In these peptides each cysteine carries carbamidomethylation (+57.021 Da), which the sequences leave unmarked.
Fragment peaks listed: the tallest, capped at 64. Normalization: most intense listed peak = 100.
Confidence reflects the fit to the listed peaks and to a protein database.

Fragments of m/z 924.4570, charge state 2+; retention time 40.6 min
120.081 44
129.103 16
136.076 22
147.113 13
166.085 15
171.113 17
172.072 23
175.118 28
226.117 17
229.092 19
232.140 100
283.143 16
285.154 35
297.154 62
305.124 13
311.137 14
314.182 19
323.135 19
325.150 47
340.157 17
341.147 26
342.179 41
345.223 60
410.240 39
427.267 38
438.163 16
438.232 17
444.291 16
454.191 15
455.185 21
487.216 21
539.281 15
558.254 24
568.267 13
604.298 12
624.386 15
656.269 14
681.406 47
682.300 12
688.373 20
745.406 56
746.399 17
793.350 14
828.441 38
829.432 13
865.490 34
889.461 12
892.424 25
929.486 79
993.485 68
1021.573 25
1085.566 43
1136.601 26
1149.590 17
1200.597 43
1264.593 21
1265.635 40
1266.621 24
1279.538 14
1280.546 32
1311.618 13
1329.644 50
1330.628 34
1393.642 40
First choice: LGNGLEDGVTM[+15.9949]GPM[+15.9949]VLGR, probability 99%
Mass error: +4.2 ppm | Share of listed intensity explained: 53%
Ion assignments:
  175.12 y(1)
  232.14 y(2)
  345.22 y(3)
  444.29 y(4)
  688.37 y(6)
  745.41 y(7)
  892.42 y(8)
  993.49 y(9)
  1149.59 y(11)
  1264.59 y(12)
  1393.64 y(13)
  171.11 b(2)
  285.15 b(3)
  342.18 b(4)
  427.27 y(4)-17
  624.39 y(6)-64
  681.41 y(7)-64
  828.44 y(8)-64
  929.49 y(9)-64
  1200.60 y(12)-64
  1329.64 y(13)-64
  325.15 b(4)-17
  438.23 b(5)-17
  682.30 b(7)-17
  314.18 a(4)
  229.09 internal-GNG

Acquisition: The sample was digested using trypsin. Fragmentation was carried out by HCD, with Q Exactive as the instrument.